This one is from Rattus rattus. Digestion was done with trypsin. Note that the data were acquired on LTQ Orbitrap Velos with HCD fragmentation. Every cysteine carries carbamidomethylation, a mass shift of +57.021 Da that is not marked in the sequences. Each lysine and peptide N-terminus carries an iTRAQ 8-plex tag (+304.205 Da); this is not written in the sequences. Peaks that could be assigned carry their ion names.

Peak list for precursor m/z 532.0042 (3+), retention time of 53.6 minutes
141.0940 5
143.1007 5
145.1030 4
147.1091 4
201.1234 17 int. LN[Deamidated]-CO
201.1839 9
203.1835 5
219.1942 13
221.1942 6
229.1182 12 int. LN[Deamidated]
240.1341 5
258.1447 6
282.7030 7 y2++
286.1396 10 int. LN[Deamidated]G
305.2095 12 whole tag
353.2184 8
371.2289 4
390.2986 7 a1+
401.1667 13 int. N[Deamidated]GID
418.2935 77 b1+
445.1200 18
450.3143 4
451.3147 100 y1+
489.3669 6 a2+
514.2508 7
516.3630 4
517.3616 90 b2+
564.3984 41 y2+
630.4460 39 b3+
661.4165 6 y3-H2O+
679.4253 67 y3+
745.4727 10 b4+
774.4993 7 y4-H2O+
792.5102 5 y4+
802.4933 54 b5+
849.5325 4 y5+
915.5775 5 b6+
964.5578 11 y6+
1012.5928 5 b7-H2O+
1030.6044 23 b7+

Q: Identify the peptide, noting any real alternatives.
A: IVLN[Deamidated]GIDLK
Probability: 99%
Other candidates: n/a

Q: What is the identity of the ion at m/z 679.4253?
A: m/z 679.4253 represents y3+, namely the last 3 residues (DLK), charge 1+.

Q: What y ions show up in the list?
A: y1, y2, y3, y4, y5 and y6.

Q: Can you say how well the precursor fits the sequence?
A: The calculated m/z is 532.0060, so the error is -3.4 ppm.